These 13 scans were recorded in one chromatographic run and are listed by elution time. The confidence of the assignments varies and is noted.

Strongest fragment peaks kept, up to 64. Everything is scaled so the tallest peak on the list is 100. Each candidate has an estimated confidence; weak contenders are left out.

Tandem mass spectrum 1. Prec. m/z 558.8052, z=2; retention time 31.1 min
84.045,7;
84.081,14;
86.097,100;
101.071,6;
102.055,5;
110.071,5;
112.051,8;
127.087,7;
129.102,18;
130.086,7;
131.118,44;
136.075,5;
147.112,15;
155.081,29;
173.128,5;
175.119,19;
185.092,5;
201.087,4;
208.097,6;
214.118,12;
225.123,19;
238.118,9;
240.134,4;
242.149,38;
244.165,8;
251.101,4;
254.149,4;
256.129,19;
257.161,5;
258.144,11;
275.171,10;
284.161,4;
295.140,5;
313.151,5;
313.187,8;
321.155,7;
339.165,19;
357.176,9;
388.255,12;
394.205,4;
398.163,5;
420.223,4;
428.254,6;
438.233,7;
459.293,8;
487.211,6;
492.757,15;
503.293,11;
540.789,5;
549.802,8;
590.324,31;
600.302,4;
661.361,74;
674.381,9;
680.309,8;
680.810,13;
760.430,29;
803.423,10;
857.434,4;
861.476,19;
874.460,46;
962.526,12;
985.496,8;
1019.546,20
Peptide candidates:
#1 PGTTVASGVTAR [confident]
Modified residues: none
Theoretical neutral mass: 1115.5935 Da
Precursor error: +2.1 ppm
Explained intensity: 38%
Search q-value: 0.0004
From protein: TBC1 domain family member 10B (Tbc1d10b, Q8BHL3)
Ion assignments:
175.119 y_1
503.293 y_5
590.324 y_6
661.361 y_7
760.430 y_8
861.476 y_9
962.526 y_10
1019.546 y_11
155.081 b_2
256.129 b_3
357.176 b_4
238.118 b_3-H2O
339.165 b_4-H2O
438.233 b_5-H2O
127.087 a_2
549.802 precursor-H2O++
240.134 int(VAS-H2O)
258.144 int(VAS)

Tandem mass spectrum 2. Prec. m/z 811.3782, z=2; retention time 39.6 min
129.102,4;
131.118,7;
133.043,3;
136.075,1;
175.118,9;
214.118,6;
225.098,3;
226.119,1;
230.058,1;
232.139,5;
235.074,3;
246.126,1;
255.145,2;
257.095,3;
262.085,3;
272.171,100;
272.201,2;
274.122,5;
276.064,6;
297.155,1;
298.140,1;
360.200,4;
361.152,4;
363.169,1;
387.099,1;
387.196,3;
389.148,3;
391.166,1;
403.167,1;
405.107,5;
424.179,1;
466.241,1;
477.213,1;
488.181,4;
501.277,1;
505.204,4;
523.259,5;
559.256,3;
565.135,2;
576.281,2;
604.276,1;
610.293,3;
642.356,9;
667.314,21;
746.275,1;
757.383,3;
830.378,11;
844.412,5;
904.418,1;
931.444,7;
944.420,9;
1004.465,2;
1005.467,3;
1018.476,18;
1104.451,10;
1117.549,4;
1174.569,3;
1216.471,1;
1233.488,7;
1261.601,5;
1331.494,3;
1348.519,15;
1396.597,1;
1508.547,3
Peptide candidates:
#1 VNM[Oxidation]SGVSSSN[Deamidated]GVVDPR [confident]
Modified residues: oxidation on M3 and deamidation on N10
Theoretical neutral mass: 1620.7414 Da
Precursor error: +0.3 ppm
Explained intensity: 55%
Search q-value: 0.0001
Ion assignments:
175.118 y_1
272.171 y_2
387.196 y_3
642.356 y_6
757.383 y_7
844.412 y_8
931.444 y_9
1018.476 y_10
1117.549 y_11
1174.569 y_12
1261.601 y_13
214.118 b_2
361.152 b_3
505.204 b_5
604.276 b_6
255.145 y_2-NH3
297.155 b_3-CH4SO
488.181 b_5-NH3
477.213 a_5
576.281 a_6
235.074 int(M[Oxidation]S)
262.085 int(NM[Oxidation])
391.166 int(M[Oxidation]SGV)

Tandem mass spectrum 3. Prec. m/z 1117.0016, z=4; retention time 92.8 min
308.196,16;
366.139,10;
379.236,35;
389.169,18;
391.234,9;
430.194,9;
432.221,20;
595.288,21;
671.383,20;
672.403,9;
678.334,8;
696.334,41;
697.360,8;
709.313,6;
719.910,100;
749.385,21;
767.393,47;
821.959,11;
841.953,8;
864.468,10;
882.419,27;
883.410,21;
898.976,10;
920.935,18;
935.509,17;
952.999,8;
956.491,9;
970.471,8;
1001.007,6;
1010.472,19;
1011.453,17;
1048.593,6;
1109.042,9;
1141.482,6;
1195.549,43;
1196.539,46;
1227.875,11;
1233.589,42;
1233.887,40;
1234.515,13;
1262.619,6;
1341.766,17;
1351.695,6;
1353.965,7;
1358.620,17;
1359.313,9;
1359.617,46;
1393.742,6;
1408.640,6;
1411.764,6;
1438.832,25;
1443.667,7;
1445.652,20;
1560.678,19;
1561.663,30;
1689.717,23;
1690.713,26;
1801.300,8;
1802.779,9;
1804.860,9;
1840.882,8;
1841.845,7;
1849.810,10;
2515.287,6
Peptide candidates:
#1 TASEPPLAPPVSEEEDEEEEEEEDDN[Deamidated]EPPPVIAPRPEHTK [unlikely]
Ion assignments:
864.468 y_7
935.509 y_8
1048.593 y_9
1341.766 y_12
671.383 y_12++
1438.832 y_13
719.910 y_13++
841.953 y_15++
1408.640 y_24++
1801.300 y_31++
1849.810 y_32++
1359.617 y_36+++
389.169 b_4
767.393 b_8
678.334 b_7-H2O
749.385 b_8-H2O
308.196 int(PPL)
379.236 int(PPLA)
391.234 int(PPPV)

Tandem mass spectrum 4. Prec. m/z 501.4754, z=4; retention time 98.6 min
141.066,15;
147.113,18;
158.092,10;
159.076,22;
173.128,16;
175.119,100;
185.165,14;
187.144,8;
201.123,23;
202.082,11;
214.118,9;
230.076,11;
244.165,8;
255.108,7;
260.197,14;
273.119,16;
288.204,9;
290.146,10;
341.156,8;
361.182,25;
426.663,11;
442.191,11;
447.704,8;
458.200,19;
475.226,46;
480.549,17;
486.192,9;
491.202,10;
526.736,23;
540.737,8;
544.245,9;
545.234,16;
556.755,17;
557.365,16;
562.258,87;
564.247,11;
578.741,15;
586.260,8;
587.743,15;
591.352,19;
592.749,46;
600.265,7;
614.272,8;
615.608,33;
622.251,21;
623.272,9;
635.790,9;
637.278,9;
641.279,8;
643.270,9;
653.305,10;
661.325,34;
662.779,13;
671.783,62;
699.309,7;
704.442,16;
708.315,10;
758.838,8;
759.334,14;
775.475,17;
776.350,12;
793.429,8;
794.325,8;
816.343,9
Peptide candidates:
#1 GTGGVDTAAVGGVFDVSNADR with a calcium ion in place of two protons (+37.947 Da) (unlocalised) [probable]
From protein: Creatine kinase B-type (Ckb, Q04447)
Ion assignments:
175.119 y_1
290.146 y_2
361.182 y_3
475.226 y_4
562.258 y_5
661.325 y_6
587.743 y_11++
637.278 y_12++
708.315 y_14++
758.838 y_15++
447.704 y_18++++
159.076 b_2
273.119 b_4
158.092 y_1-NH3
458.200 y_4-NH3
544.245 y_5-H2O
545.234 y_5-NH3
578.741 y_11-H2O++
699.309 y_14-H2O++
141.066 b_2-H2O
255.108 b_4-H2O
202.082 int(SN)
214.118 int(GGV)
759.334 y_15++ isotope

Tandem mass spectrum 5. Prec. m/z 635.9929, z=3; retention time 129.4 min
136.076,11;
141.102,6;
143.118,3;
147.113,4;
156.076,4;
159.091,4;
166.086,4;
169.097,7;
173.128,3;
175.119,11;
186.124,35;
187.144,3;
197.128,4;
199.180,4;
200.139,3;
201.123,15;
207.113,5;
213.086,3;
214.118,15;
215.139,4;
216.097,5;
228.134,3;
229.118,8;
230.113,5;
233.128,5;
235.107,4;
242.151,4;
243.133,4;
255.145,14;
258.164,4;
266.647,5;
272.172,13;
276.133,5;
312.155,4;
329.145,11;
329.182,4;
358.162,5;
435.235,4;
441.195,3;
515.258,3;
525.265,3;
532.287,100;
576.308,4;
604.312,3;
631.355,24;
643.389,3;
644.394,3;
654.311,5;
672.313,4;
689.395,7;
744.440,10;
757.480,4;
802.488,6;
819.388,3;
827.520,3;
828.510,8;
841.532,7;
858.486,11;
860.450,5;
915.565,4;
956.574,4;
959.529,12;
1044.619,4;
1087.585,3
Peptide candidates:
#1 NVDLTEFQTNLVPYPR [confident]
Modified residues: none
Theoretical neutral mass: 1904.9632 Da
Precursor error: -3.3 ppm
Explained intensity: 71%
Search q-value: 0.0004
Ion assignments:
175.119 y_1
272.172 y_2
435.235 y_3
532.287 y_4
266.647 y_4++
631.355 y_5
744.440 y_6
858.486 y_7
959.529 y_8
1087.585 y_9
214.118 b_2
329.145 b_3
672.313 b_6
819.388 b_7
255.145 y_2-NH3
515.258 y_4-NH3
525.265 b_5-H2O
654.311 b_6-H2O
186.124 a_2
187.144 int(LT-CO)
197.128 int(VP)
200.139 int(NL-CO)
201.123 int(DL-CO)
215.139 int(LT)
216.097 int(TN)
228.134 int(NL)
229.118 int(DL)
230.113 int(QT)
276.133 int(FQ)
329.182 int(TNL)
136.076 immonium Y

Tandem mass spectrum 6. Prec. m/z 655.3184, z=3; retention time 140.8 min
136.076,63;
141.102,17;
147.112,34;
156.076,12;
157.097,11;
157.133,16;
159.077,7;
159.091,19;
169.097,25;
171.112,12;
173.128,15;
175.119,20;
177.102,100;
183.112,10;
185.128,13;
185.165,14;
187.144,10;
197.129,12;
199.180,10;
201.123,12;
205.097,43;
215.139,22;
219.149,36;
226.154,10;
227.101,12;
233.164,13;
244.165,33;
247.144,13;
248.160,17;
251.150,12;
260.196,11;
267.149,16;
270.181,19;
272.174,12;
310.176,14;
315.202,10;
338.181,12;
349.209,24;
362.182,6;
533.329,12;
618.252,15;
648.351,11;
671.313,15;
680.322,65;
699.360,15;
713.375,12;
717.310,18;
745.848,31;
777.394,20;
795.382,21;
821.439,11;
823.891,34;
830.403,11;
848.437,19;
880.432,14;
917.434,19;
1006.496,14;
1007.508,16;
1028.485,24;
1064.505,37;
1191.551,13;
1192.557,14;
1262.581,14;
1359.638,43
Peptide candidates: none found

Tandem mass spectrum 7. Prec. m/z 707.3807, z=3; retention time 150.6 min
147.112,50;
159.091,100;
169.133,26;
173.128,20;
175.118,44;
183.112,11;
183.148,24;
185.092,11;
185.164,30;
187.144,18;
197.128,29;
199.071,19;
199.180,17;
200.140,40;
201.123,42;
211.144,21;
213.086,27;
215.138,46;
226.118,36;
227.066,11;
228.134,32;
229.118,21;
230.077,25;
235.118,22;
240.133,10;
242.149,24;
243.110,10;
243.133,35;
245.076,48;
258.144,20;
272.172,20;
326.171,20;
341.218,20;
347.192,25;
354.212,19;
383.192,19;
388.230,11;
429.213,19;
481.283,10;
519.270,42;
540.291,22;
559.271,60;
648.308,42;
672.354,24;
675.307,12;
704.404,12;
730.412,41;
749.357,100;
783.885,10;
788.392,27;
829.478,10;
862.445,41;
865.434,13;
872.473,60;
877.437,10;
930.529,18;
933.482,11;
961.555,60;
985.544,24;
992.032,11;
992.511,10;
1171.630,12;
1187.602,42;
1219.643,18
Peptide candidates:
#1 HPDEPVLLEEPVVLALAEK plus a sodium ion in place of a proton (+21.982 Da), site not determined [possible]
Ion assignments:
147.112 y_1
185.092 y_3++
481.283 y_9++
1219.643 y_11
992.032 y_18++
235.118 b_2
675.307 b_6
788.392 b_7

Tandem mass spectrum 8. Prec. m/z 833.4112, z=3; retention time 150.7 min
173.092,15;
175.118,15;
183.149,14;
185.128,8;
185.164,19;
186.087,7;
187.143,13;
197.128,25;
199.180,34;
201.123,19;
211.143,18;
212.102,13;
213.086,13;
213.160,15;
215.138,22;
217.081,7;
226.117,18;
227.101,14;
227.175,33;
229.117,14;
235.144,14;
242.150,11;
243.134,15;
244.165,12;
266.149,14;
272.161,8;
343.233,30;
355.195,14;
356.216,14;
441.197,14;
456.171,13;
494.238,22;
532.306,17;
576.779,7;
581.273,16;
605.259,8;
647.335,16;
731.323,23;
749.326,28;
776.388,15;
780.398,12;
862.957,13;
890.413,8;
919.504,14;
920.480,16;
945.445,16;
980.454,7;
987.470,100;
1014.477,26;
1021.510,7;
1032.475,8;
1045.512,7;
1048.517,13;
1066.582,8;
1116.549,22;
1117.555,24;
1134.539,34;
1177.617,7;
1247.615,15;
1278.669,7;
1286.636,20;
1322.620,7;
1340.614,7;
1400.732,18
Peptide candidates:
#1 GVGMGM[Oxidation]TVPVSFALFPNEDGSLQK at M+1 [possible]
#2 GVGM[Oxidation]GMTVPVSFALFPNEDGSLQK at M+1 [unlikely]
These differ only in where the modification sits.
From protein: Heme-binding protein 1 (Hebp1, Q9R257)
Ion assignments for the leading candidate:
532.306 y_5
647.335 y_6
890.413 y_8
987.470 y_9
494.238 y_9++
1134.539 y_10
1247.615 y_11
1048.517 y_19++
749.326 b_8
945.445 b_10
1032.475 b_11
731.323 b_8-H2O
1014.477 b_11-H2O
456.171 int(PNED)

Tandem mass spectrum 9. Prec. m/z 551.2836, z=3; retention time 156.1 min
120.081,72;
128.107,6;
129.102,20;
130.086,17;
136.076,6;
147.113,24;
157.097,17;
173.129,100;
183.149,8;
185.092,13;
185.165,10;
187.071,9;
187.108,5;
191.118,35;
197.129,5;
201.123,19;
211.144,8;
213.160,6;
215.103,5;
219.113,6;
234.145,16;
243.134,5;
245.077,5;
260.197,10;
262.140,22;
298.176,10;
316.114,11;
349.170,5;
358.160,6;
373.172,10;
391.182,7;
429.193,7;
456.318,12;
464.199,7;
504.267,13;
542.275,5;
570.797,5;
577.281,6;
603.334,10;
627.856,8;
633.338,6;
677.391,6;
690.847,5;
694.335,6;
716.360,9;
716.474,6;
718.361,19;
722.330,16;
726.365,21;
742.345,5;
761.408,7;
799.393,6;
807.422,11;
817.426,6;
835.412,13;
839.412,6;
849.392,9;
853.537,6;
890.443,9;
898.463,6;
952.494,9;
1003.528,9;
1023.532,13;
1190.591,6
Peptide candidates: unknown

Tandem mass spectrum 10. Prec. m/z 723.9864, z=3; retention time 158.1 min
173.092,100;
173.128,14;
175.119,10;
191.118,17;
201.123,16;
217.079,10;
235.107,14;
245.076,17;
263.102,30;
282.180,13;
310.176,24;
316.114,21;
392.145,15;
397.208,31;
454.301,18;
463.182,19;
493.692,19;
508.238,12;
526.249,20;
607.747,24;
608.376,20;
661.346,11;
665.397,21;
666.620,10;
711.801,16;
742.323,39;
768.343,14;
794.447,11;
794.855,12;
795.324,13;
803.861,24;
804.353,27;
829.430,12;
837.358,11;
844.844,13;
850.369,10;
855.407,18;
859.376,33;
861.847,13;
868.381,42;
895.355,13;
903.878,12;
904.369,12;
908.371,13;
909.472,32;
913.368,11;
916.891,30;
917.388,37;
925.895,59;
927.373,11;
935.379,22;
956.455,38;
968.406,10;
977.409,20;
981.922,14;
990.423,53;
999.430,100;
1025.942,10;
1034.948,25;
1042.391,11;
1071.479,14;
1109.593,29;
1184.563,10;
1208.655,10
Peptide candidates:
#1 TAFDEAIAELDTLSEESYK, carrying a potassium ion in place of a proton (+37.956 Da) at an undetermined site [probable]
From protein: 14-3-3 protein zeta/delta (Ywhaz, P63101)
Ion assignments:
310.176 y_2
397.208 y_3
526.249 y_4
742.323 y_6
855.407 y_7
956.455 y_8
1071.479 y_9
1184.563 y_10
711.801 y_12++
768.343 y_13++
803.861 y_14++
868.381 y_15++
925.895 y_16++
999.430 y_17++
666.620 y_17+++
1034.948 y_18++
173.092 b_2
508.238 y_4-H2O
794.855 y_14-H2O++
859.376 y_15-H2O++
916.891 y_16-H2O++
917.388 y_16-NH3++
990.423 y_17-H2O++
1025.942 y_18-H2O++
173.128 int(LS-CO)
201.123 int(LS)
217.079 int(DT)
235.107 int(FD-CO)
245.076 int(DE)
263.102 int(FD)
316.114 int(DEA)
392.145 int(FDE)
463.182 int(AFDE)

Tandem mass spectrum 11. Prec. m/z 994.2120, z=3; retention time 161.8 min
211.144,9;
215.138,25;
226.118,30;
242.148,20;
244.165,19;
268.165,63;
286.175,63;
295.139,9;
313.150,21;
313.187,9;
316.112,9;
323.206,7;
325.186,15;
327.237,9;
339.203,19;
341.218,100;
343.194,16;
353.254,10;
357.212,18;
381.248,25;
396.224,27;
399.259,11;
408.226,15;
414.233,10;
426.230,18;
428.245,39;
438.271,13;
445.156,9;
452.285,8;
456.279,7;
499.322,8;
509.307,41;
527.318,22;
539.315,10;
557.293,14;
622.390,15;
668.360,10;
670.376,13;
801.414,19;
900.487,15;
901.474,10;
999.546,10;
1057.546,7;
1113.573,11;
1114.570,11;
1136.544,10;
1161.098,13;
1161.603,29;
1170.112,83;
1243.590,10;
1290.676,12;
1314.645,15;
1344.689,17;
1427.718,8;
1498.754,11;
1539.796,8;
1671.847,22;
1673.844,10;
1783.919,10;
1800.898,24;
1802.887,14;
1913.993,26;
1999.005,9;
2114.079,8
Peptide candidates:
#1 AITIAGIPQSIIECVKQICVVMLESPPK [probable]
Modified residues: none
Theoretical neutral mass: 2979.6211 Da
Precursor error: -2.3 ppm
Explained intensity: 58%
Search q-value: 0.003
From protein: Poly(rC)-binding protein 2 (Pcbp2, Q61990)
Ion assignments:
244.165 y_2
341.218 y_3
428.245 y_4
557.293 y_5
670.376 y_6
801.414 y_7
900.487 y_8
999.546 y_9
286.175 b_3
399.259 b_4
527.318 b_6
323.206 y_3-H2O
1113.573 y_20-H2O++
268.165 b_3-H2O
381.248 b_4-H2O
452.285 b_5-H2O
509.307 b_6-H2O
622.390 b_7-H2O
499.322 a_6
211.144 int(IP)
215.138 int(IT)
226.118 int(PQ)
242.148 int(QI)
295.139 int(PQS-H2O)
313.150 int(PQS)
339.203 int(IPQ)
343.194 int(TIAG)
396.224 int(GIPQ)
539.315 int(PQSII)
668.360 int(PQSIIE)

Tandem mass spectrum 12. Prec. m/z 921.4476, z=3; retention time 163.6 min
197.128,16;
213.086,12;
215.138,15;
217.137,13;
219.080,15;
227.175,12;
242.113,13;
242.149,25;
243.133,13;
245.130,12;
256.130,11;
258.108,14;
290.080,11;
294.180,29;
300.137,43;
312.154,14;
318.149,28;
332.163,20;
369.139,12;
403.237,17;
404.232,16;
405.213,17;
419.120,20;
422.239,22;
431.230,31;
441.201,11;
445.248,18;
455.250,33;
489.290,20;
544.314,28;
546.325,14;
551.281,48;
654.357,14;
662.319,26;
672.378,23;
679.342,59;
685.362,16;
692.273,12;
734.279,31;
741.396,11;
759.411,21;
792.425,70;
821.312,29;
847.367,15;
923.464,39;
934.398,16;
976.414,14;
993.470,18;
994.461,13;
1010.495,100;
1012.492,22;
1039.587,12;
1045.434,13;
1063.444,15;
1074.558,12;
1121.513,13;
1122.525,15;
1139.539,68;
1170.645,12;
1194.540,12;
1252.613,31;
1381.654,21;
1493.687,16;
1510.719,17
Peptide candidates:
#1 VSMILQSP[Oxidation]AFC[Carbamidomethyl]EELESMIQEQFK at M+2 [probable]
Modified residues: oxidation on P8 and carbamidomethylation on C11
Theoretical neutral mass: 2759.2856 Da
Explained intensity: 72%
From protein: Alpha-adducin (Add1, Q9QYC0)
Ion assignments:
294.180 y_2
422.239 y_3
551.281 y_4
679.342 y_5
792.425 y_6
923.464 y_7
1010.495 y_8
1139.539 y_9
1252.613 y_10
1381.654 y_11
1510.719 y_12
318.149 b_3
431.230 b_4
544.314 b_5
672.378 b_6
759.411 b_7
404.232 y_3-H2O
405.213 y_3-NH3
662.319 y_5-NH3
993.470 y_8-NH3
1121.513 y_9-H2O
1122.525 y_9-NH3
1493.687 y_12-NH3
300.137 b_3-H2O
654.357 b_6-H2O
741.396 b_7-H2O
403.237 a_4
215.138 int(EL-CO)
217.137 int(MI-CO)
219.080 int(SM)
227.175 int(IL)
242.149 int(LQ)
243.133 int(EL)
245.130 int(MI)
258.108 int(QE)
290.080 int(C[Carbamidomethyl]E)
332.163 int(SMI)
419.120 int(C[Carbamidomethyl]EE)
445.248 int(SMIL)

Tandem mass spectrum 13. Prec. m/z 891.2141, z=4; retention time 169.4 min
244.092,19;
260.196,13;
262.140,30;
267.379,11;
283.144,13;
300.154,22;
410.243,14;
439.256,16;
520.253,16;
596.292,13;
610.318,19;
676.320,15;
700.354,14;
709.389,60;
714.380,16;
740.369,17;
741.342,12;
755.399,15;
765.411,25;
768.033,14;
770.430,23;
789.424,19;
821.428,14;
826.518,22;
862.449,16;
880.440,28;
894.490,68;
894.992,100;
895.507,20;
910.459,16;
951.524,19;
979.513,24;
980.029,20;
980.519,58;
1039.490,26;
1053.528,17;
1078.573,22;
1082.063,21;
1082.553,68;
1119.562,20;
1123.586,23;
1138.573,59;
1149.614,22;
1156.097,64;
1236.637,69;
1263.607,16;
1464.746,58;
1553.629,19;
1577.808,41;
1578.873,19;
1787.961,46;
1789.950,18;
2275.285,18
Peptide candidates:
#1 VEAPQALSENVLFGM[Oxidation]GNPLLDISAVVDKDFLDK at M+1 [probable]
#2 VEAPQALSENVLFGM[Oxidation]GN[Deamidated]PLLDISAVVDKDFLDK [unlikely]
Deamidation and a 13C precursor both add about 1 Da.
Modified residues: oxidation on M15
Theoretical neutral mass: 3559.8120 Da
Explained intensity: 60%
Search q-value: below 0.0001
From protein: Adenosine kinase (Adk, P55264)
Ion assignments for the leading candidate:
262.140 y_2
765.411 y_6
880.440 y_7
979.513 y_8
1078.573 y_9
1149.614 y_10
1236.637 y_11
1464.746 y_13
789.424 y_14++
1787.961 y_16
894.490 y_16++
951.524 y_17++
980.029 y_18++
1053.528 y_19++
1082.063 y_20++
300.154 b_3
709.389 b_7
1039.490 b_10
1138.573 b_11
610.318 y_11-NH3++
244.092 int(EN)
410.243 int(PQAL)
439.256 int(PLLD)
894.992 y_16++ isotope
980.519 y_8 isotope

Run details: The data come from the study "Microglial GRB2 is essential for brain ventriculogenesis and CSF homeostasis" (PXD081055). Material from Mus musculus was analysed. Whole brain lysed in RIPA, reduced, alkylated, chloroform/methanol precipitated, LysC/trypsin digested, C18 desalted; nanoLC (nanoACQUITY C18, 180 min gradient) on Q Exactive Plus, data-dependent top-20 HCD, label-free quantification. Experimental condition: material: whole brain; genotype: microglia-specific Grb2 knockout (Cx3cr1-Cre Grb2 fl/fl); health: hydrocephalus. Proteins were cut into peptides with trypsin. Measured on Q Exactive Plus (HCD).